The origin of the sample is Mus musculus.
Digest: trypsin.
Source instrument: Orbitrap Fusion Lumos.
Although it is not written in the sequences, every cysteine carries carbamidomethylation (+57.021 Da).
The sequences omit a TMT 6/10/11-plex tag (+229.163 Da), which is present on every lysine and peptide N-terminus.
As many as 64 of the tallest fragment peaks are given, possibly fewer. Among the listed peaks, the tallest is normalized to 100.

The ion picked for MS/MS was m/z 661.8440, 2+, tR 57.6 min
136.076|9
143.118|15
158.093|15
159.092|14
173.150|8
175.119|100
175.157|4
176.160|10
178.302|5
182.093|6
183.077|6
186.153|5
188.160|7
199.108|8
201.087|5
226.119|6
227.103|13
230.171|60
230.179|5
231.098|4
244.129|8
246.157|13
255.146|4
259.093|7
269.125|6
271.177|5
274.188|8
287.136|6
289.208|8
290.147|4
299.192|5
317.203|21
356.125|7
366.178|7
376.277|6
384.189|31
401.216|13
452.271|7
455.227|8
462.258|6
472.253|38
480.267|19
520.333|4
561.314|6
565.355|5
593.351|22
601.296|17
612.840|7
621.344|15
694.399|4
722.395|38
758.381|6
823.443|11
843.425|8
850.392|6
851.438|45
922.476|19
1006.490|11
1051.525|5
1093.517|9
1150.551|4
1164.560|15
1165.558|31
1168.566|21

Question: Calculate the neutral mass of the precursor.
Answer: 1321.673 Da, which is the difference m/z − 1.00728 multiplied by 2.

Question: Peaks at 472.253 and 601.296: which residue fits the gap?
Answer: Gap 129.043: glutamate (E), residue mass 129.043.

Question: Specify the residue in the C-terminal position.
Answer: R = arginine.

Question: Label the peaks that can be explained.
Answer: y1 at 175.119, y3 at 401.216, y4 at 472.253, y5 at 601.296, y7 at 843.425, y8 at 1006.490, b1 at 317.203, b2 at 480.267, b3 at 593.351, b4 at 722.395, b5 at 851.438, b6 at 922.476, y1-NH3 at 158.093, y2-NH3 at 287.136, y3-NH3 at 384.189, y4-NH3 at 455.227, b2-H2O at 462.258, a1 at 289.208, a2 at 452.271, a3 at 565.355, a4 at 694.399, a5 at 823.443, internal EA-H2O at 183.077, internal PE-CO at 199.108, internal EA at 201.087, internal PE at 227.103, internal EE-CO at 231.098, internal EE at 259.093, imm Y at 136.076, cleaved tag at 230.171

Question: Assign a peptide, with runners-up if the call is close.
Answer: SYLEEAPER (high)

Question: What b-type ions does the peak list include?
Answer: b1, b2, b3, b4, b5 and b6.

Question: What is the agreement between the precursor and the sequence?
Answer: Calculation gives m/z 661.8431, hence an error of +1.3 ppm.